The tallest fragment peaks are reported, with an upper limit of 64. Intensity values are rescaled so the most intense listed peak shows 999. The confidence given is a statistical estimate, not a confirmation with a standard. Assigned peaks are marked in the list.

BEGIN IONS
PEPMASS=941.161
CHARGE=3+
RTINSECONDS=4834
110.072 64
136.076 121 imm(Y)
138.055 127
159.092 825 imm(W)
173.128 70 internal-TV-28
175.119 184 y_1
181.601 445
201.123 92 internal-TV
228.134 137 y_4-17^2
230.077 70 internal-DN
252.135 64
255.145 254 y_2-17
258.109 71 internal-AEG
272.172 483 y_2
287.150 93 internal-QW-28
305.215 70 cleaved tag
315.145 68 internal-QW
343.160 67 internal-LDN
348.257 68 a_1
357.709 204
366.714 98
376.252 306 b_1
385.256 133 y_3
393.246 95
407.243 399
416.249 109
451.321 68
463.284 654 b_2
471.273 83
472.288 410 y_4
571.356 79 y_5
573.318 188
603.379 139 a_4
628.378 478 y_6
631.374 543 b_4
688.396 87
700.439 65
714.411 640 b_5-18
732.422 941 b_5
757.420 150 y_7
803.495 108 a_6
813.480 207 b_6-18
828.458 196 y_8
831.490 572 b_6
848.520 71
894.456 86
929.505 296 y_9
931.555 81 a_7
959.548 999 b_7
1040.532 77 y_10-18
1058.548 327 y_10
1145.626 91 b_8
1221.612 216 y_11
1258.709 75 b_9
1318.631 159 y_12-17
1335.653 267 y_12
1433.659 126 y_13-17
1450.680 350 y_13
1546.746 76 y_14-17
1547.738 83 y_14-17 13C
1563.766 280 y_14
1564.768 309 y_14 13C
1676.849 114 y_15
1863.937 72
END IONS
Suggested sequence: [TMTpro]-ASPATVQWLLDNYETAEGVSLPR
Match confidence: confident
Modified residues: a TMTpro tag on the N-terminus
Theoretical neutral mass: 2820.4619 Da
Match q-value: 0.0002
Protein: MHC class II regulatory factor RFX1 (Rfx1, P48377)
Species: Mus musculus
Measured neutral mass: 2820.461 Da

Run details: The sample was prepared from Mus musculus. Conditions of this sample: multiplex: pooled TMTpro-16plex channels of mixed experimental conditions. Protease for the digest: trypsin. Setup: Orbitrap Eclipse, HCD.